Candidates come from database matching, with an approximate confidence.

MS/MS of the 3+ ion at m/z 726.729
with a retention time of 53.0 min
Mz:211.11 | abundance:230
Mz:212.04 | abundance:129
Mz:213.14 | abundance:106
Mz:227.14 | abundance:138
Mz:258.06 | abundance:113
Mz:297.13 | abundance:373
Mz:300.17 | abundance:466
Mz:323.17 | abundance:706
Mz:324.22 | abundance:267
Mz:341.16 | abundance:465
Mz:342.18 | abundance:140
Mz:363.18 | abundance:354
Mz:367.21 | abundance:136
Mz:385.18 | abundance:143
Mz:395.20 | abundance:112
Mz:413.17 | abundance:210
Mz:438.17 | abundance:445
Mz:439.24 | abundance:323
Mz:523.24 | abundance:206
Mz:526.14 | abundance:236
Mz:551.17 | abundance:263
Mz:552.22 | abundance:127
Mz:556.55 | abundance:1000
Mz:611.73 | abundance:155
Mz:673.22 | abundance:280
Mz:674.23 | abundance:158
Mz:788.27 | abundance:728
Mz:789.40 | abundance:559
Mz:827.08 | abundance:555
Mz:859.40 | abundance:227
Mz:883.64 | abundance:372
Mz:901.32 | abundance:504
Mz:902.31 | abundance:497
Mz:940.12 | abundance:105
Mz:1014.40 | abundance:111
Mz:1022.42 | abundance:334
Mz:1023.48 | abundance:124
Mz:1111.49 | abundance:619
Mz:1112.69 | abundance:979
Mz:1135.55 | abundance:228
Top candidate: EGLLIGSSSGAALYAALEEAKK, 0.90
Modified residues: none | Theoretical neutral mass: 2177.1580 Da | Bonds covered: 8 of 21 | Protein match: O-acetylserine dependent cystathionine beta-synthase (mccA, O05393) | Observed mass: 2177.165 Da
Peak assignments:
Mz:211.11 | abundance:230 | assignment:none
Mz:212.04 | abundance:129 | assignment:none
Mz:213.14 | abundance:106 | assignment:none
Mz:227.14 | abundance:138 | assignment:none
Mz:258.06 | abundance:113 | assignment:y2-NH3
Mz:297.13 | abundance:373 | assignment:none
Mz:300.17 | abundance:466 | assignment:b3
Mz:323.17 | abundance:706 | assignment:none
Mz:324.22 | abundance:267 | assignment:none
Mz:341.16 | abundance:465 | assignment:none
Mz:342.18 | abundance:140 | assignment:none
Mz:363.18 | abundance:354 | assignment:none
Mz:367.21 | abundance:136 | assignment:none
Mz:385.18 | abundance:143 | assignment:a4
Mz:395.20 | abundance:112 | assignment:b4-H2O or y7++
Mz:413.17 | abundance:210 | assignment:b4
Mz:438.17 | abundance:445 | assignment:none
Mz:439.24 | abundance:323 | assignment:none
Mz:523.24 | abundance:206 | assignment:none
Mz:526.14 | abundance:236 | assignment:b5
Mz:551.17 | abundance:263 | assignment:none
Mz:552.22 | abundance:127 | assignment:none
Mz:556.55 | abundance:1000 | assignment:none
Mz:611.73 | abundance:155 | assignment:none
Mz:673.22 | abundance:280 | assignment:none
Mz:674.23 | abundance:158 | assignment:none
Mz:788.27 | abundance:728 | assignment:y7
Mz:789.40 | abundance:559 | assignment:none
Mz:827.08 | abundance:555 | assignment:y17++
Mz:859.40 | abundance:227 | assignment:y8
Mz:883.64 | abundance:372 | assignment:y18++
Mz:901.32 | abundance:504 | assignment:b10
Mz:902.31 | abundance:497 | assignment:none
Mz:940.12 | abundance:105 | assignment:y19++
Mz:1014.40 | abundance:111 | assignment:none
Mz:1022.42 | abundance:334 | assignment:y9
Mz:1023.48 | abundance:124 | assignment:y9 iso1
Mz:1111.49 | abundance:619 | assignment:none
Mz:1112.69 | abundance:979 | assignment:none
Mz:1135.55 | abundance:228 | assignment:y10

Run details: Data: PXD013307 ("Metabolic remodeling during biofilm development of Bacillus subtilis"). Sampled organism(s): Bacillus subtilis subsp. subtilis NCIB 3610 = ATCC 6051 = DSM 10. Experimental condition: strain: NCIB 3610; material: pellicle biofilm cells; time: 28 h. Digest: trypsin. Fragment ions were generated by HCD. Fragment tolerance: 0.5 m/z.